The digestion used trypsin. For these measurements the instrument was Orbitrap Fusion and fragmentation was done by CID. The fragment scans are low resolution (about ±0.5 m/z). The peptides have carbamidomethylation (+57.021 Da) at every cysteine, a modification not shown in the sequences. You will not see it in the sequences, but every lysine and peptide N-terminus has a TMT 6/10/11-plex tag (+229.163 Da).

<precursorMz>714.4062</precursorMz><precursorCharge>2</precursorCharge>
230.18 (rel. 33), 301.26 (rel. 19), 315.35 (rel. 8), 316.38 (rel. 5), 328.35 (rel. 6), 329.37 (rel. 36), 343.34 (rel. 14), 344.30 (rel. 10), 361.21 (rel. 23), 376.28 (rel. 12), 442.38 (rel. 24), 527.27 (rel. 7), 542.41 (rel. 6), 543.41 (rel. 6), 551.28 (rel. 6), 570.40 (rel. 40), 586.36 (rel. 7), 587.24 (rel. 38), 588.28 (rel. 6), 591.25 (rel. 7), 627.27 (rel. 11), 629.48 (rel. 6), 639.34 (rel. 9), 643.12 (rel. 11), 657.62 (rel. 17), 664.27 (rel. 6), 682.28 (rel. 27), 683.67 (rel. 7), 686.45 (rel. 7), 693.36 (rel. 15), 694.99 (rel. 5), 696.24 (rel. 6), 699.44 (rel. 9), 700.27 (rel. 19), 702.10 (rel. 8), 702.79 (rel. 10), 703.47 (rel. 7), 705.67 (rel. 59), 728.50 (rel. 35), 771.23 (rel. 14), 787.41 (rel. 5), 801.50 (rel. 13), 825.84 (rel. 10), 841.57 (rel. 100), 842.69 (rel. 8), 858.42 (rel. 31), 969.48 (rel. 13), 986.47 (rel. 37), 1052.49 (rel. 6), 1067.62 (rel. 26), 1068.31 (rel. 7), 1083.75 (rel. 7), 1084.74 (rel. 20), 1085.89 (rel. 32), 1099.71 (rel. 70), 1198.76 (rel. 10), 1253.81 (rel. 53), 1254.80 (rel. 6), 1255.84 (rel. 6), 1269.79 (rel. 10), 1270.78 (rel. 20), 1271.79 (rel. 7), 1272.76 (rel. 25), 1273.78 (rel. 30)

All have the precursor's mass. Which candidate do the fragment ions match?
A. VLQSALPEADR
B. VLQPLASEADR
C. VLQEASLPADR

A: VLQSALPEADR.

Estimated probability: 99%
Fragment matches: 361.21 (y3), 587.24 (y5), 700.27 (y6), 858.42 (y8), 986.47 (y9), 1099.71 (y10), 329.37 (b1), 442.38 (b2), 570.40 (b3), 657.62 (b4), 728.50 (b5), 841.57 (b6), 1067.62 (b8), 1253.81 (b10), 682.28 (y6-18), 969.48 (y9-17), 639.34 (b4-18), 301.26 (a1), 542.41 (a3), 629.48 (a4), 705.67 (precursor-18^2+), 588.28 (y5 13C), 842.69 (b6 13C), 1254.80 (b10 13C)